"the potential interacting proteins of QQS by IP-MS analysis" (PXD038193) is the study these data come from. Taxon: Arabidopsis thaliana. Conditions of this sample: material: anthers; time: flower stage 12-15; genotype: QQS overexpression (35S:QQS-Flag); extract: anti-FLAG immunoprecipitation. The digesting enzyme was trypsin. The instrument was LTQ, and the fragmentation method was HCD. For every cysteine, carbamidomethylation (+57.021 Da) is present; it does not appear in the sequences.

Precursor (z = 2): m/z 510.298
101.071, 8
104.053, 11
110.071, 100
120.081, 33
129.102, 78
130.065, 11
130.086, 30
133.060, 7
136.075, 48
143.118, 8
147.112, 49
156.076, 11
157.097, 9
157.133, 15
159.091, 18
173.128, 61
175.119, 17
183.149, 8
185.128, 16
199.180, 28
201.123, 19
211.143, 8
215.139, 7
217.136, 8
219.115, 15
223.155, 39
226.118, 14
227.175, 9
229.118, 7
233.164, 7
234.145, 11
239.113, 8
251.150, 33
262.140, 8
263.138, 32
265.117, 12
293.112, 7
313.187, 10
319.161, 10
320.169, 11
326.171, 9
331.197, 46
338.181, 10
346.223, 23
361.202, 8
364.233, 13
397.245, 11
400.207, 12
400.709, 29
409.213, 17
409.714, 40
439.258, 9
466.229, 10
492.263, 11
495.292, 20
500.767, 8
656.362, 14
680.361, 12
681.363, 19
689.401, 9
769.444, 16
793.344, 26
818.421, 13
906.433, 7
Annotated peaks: 110.071 immonium H; 129.102 y1-H2O; 130.086 y1-NH3; 147.112 y1; 223.155 a2; 234.145 y2; 251.150 b2; 313.187 y3-H2O; 320.169 y6-NH3++; 326.171 PLD internal; 331.197 y3; 346.223 b3-H2O; 364.233 b3; 656.362 y6; 689.401 b6; 769.444 y7
Call: HILPLDPSK (0.99)
Formula: C47H78N12O13
Theoretical neutral mass: 1018.5811 Da
Matched intensity: 40%